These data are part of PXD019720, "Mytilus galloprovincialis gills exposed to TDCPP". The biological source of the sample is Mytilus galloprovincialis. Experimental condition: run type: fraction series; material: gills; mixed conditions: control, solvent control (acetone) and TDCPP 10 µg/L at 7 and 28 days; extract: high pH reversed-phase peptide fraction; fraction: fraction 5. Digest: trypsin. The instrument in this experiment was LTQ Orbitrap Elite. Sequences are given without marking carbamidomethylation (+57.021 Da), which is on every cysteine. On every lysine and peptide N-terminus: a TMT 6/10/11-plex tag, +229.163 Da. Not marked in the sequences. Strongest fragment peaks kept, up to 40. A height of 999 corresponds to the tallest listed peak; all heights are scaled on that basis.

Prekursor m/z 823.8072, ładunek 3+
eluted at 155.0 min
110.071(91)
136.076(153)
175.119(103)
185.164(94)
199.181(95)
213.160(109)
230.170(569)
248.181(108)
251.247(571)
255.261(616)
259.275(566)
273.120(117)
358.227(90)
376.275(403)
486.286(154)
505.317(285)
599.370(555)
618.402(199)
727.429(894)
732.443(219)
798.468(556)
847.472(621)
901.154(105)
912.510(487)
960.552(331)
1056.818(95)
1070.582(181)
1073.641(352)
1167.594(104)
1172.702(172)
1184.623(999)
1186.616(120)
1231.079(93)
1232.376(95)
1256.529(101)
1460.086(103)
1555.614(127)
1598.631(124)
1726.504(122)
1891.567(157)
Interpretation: QQLQANTGNIVLIDNIEK (confidence 99%)
Monoisotopic mass: 2468.4004 Da | Explained intensity: 68% | Bond coverage: 16 of 17 | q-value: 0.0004 | From protein: Protocadherin Fat 4 (MGAL_10B040811, A0A8B6CNR6) | Protein positions: 3161-3178 | Residues whose order the peaks leave open: T7-G8
Fragment assignments:
1184.62 → b9
727.43 → b4
847.47 → y5
230.17 → tag ion
798.47 → b5
599.37 → b3
912.51 → b6
376.28 → y1
1073.64 → y7
960.55 → y6
505.32 → y2
732.44 → y4
618.40 → y3
1070.58 → b8
1172.70 → y8
486.29 → b2
273.12 → internal NTG
213.16 → internal IV
1167.59 → b9-NH3
185.16 → internal IV-CO
358.23 → b1